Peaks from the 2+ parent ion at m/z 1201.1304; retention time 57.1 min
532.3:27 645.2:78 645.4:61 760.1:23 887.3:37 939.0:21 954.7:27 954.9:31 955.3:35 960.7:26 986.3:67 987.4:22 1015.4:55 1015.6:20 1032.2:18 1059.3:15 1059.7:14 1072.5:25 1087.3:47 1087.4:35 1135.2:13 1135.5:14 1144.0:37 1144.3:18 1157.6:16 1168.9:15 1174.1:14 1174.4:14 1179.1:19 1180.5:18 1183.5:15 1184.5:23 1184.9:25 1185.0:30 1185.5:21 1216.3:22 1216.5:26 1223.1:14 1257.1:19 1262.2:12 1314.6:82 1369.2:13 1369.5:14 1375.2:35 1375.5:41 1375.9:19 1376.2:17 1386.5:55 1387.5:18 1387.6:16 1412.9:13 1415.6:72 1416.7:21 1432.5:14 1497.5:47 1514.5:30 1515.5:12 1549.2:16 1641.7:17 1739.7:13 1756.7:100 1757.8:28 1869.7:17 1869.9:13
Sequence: (+304.21)-NILK(+114.03)QGIETPEDQNDLR - 90%
Modified residues: a TMTpro tag on the N-terminus and glutarylation on K4; Calculated monoisotopic mass: 2400.2457 Da; Intensity explained: 49%; Bonds covered: 9 of 16; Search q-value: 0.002; Species: Homo sapiens; Neutral mass: 2400.246 Da
Fragment assignments:
532.3 27 b2
645.2 78 y5 or b3
645.4 61 unknown
760.1 23 y6
887.3 37 b4
939.0 21 unknown
954.7 27 unknown
954.9 31 unknown
955.3 35 unknown
960.7 26 unknown
986.3 67 y8
987.4 22 unknown
1015.4 55 b5
1015.6 20 unknown
1032.2 18 unknown
1059.3 15 unknown
1059.7 14 unknown
1072.5 25 b6
1087.3 47 y9
1087.4 35 unknown
1135.2 13 unknown
1135.5 14 unknown
1144.0 37 unknown
1144.3 18 unknown
1157.6 16 a7
1168.9 15 unknown
1174.1 14 unknown
1174.4 14 unknown
1179.1 19 unknown
1180.5 18 unknown
1183.5 15 unknown
1184.5 23 unknown
1184.9 25 unknown
1185.0 30 unknown
1185.5 21 unknown
1216.3 22 unknown
1216.5 26 y10
1223.1 14 unknown
1257.1 19 unknown
1262.2 12 unknown
1314.6 82 b8
1369.2 13 unknown
1369.5 14 y12-NH3
1375.2 35 unknown
1375.5 41 unknown
1375.9 19 unknown
1376.2 17 unknown
1386.5 55 y12
1387.5 18 y12 13C
1387.6 16 unknown
1412.9 13 unknown
1415.6 72 b9
1416.7 21 b9 13C
1432.5 14 unknown
1497.5 47 unknown
1514.5 30 y13
1515.5 12 y13 13C
1549.2 16 unknown
1641.7 17 b11
1739.7 13 b12-NH3 or y14-NH3
1756.7 100 y14
1757.8 28 y14 13C
1869.7 17 y15
1869.9 13 unknown

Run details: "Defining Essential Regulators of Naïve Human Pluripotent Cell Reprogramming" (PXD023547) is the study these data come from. The sample was prepared from Homo sapiens. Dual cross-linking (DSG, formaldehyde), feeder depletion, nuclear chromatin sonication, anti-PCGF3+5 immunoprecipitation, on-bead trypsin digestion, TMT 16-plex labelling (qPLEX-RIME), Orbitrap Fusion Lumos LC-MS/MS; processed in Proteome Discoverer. Sample details: material: pluripotent stem cell chromatin; extract: anti-PCGF3+5 chromatin immunoprecipitation (RIME). Protease for the digest: trypsin. Spectra were acquired by CID fragmentation; the instrument was Orbitrap Fusion Lumos. Expect fragment mass errors of up to 0.5 m/z.